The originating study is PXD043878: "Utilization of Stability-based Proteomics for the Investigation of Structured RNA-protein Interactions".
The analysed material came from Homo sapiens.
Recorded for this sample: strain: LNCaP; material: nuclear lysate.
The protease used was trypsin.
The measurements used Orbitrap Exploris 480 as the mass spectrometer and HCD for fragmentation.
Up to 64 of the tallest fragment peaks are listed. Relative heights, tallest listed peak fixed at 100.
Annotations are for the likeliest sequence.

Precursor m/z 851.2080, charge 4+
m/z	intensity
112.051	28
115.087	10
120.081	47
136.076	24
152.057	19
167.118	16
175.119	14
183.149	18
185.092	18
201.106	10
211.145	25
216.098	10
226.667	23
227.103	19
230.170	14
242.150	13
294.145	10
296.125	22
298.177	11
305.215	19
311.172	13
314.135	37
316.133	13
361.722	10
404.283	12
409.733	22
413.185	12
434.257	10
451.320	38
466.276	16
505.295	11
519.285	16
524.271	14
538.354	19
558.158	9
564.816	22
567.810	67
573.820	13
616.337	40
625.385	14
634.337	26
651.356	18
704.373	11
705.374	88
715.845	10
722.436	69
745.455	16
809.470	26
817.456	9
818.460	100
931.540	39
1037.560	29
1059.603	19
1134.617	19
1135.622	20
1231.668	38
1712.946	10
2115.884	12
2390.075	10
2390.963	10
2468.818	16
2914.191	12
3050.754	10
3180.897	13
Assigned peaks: 451.32 (y1 +K(+304.21)); 538.35 (y2 +S); 625.39 (y3 +S); 722.44 (y4 +P); 361.72 (y4++); 809.47 (y5 +S); 1037.56 (y7 +PM); 519.29 (y7++); 1134.62 (y8 +P); 567.81 (y8++); 1231.67 (y9 +P); 616.34 (y9++); 434.26 (b1 +(+304.21)-E); 505.30 (b2 +A); 634.34 (b3 +E); 705.37 (b4 +A); 818.46 (b5 +L); 931.54 (b6 +L); 1059.60 (b7 +Q); 183.15 (internal PI-CO); 185.09 (internal SP); 211.15 (internal PI); 216.10 (internal QS); 227.10 (internal PE); 242.15 (internal LQ); 296.13 (internal PES-H2O); 298.18 (internal SPI); 314.14 (internal PES); 316.13 (internal PMS); 413.19 (internal PPMS); 524.27 (internal PESPI); 305.22 (intact tag); 1135.62 (y8 isotope)
What it could be:
  (+304.21)-EAEALLQSMGLTPESPIVPPPMSPSSK(+304.21) [very strong]
Chemical formula: C138[13C]14H251N31[15N]4O47S2 | Bonds covered: 15 of 26 | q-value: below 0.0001 | Species: Homo sapiens | Neutral mass: 3400.803 Da | Stretches of unproven order: S8-V18, P21-M22